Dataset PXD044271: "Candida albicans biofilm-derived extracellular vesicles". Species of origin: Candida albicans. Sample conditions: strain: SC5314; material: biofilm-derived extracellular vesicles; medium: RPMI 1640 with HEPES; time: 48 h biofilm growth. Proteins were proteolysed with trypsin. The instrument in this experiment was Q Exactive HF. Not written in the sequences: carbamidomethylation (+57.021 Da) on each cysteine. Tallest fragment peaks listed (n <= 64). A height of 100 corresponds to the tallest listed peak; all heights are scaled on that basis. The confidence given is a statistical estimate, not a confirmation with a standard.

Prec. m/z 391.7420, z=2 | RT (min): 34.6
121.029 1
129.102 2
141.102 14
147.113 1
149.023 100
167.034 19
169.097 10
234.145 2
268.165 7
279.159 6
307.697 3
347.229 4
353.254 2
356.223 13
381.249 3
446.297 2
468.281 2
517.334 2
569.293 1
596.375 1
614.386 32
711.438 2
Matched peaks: 129.102 (y1-H2O); 141.102 (a2); 147.113 (y1); 169.097 (b2); 234.145 (y2); 268.165 (PAV internal); 307.697 (y6²⁺); 347.229 (y3); 356.223 (y7²⁺); 381.249 (PAVL internal); 446.297 (y4); 468.281 (PAVLS internal); 517.334 (y5); 596.375 (y6-H2O); 614.386 (y6); 711.438 (y7)
Call: APPAVLSK
Match probability: 99%
Chemical formula: C36H63N9O10
Theoretical neutral mass: 781.4698 Da
Mass error: -0.4 ppm
Intensity explained: 44%
Backbone bonds with an ion: 7 of 7
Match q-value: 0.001
Protein: Fructose-bisphosphate aldolase (FBA1, Q9URB4)
Taxon: Candida albicans